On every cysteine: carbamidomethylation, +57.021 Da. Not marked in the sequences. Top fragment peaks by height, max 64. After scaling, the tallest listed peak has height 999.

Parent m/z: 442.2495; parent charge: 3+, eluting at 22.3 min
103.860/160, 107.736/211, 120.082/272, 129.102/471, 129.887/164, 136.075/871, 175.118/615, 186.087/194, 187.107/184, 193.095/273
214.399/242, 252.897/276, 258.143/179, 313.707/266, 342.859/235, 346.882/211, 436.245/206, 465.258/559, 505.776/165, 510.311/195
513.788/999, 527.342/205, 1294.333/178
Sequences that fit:
- QGLPSSEVPVRR - very high
Error: +0.6 ppm | Share of listed intensity explained: 47% | Backbone bonds with an ion: 6 of 11 | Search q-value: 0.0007 | Source protein: Plasma membrane ATPase (ASPBRDRAFT_131155, A0A1L9UCL1) | Position in protein: 108-119 | Species: Aspergillus brasiliensis | Observed mass: 1323.727 Da | Order not shown by the fragments: Q1-G2, S5-E7, P9-R11
Annotation: 175.118 is y1, 186.087 is b2, 313.707 is y5++, 342.859 is y9+++, 436.245 is p-H2O+++, 465.258 is y8++, 510.311 is y4-NH3, 513.788 is y9++, 527.342 is y4

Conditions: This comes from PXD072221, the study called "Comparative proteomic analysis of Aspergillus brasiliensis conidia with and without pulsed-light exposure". The sample originates from Aspergillus brasiliensis CBS 101740. The proteins were cleaved with trypsin. Spectra were acquired on Q Exactive HF.